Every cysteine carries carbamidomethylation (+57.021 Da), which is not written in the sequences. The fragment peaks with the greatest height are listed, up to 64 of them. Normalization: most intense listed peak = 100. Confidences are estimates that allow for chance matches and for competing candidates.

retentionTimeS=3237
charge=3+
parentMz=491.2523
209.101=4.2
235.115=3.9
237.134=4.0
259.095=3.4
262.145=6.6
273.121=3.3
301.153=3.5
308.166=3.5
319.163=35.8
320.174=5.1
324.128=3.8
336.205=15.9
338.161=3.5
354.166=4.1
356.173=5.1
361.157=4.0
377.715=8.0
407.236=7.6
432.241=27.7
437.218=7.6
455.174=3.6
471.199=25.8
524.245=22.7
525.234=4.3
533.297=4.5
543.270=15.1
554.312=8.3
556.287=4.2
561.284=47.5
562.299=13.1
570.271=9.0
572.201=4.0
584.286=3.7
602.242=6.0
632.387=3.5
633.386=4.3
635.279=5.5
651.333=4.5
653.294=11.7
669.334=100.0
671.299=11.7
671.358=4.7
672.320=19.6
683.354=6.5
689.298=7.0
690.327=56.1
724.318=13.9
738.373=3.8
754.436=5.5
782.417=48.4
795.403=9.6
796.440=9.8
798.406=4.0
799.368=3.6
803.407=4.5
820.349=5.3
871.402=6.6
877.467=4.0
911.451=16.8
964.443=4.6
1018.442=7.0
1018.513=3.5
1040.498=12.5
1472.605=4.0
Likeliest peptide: VVHAFDIEELGDK
Assignment confidence: 99%
Also possible: none
PTMs: none | Molecular formula: C66H102N16O22 | Theoretical neutral mass: 1470.7355 Da | Precursor mass error: -0.3 ppm | Bonds covered: 9 of 12 | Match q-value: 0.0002 | Measured neutral mass: 1470.735 Da | Residues the ladder does not order: V1-H3, D12-K13
Annotated peaks: int. HA 209.101, int. VH 237.134, y2 262.145, y3-H2O 301.153, y3 319.163, b3 336.205, int. HAF 356.173, b4 407.236, y4 432.241, int. HAFD 471.199, y9-H2O(2+) 524.245, y5-H2O 543.270, b5 554.312, y5 561.284, b6-H2O 651.333, b6 669.334, y6-H2O 672.320, y6 690.327, b7 782.417, y7 803.407, b8 911.451, b9 1040.498

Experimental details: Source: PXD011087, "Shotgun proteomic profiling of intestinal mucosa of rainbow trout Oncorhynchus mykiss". Sample source (organism): Oncorhynchus mykiss. Sample details: material: posterior intestinal mucosa; treatment: Yersinia ruckeri biotype 2 (A7959-11) bath exposure; time: 3 days post exposure; extract: FASP tryptic digest. Protease used: trypsin. The instrument in this experiment was TripleTOF 5600.